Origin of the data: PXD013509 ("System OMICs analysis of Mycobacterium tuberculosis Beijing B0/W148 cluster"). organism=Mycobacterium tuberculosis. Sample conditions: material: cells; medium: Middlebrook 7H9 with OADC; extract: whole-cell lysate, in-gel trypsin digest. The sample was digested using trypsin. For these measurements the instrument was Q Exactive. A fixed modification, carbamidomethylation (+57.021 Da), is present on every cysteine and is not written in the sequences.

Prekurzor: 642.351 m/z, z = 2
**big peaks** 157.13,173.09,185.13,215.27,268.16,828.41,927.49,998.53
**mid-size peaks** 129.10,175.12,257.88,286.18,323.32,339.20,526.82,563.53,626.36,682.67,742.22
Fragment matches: 626.36 y5, 828.41 y7 +SD, 927.49 y8 +V, 998.53 y9 +A, 185.13 b2 +AL, 286.18 b3 +T, 129.10 y1-H2O, 268.16 b3-H2O, 339.20 b4-H2O, 157.13 a2, 173.09 int. TA
Best match: ALTAVSDQTHIK (90%)
Modifications: none
Theoretical neutral mass: 1282.6881 Da
Share of listed intensity explained: 70%
Bond coverage: 5 of 11
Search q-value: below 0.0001
From protein: Ribonucleoside-diphosphate reductase subunit alpha (nrdE, P9WH75)
Location: 452-463
Species: Mycobacterium tuberculosis
Neutral mass: 1282.687 Da
Residues whose order the peaks leave open: A1-L2, S6-D7, Q8-K12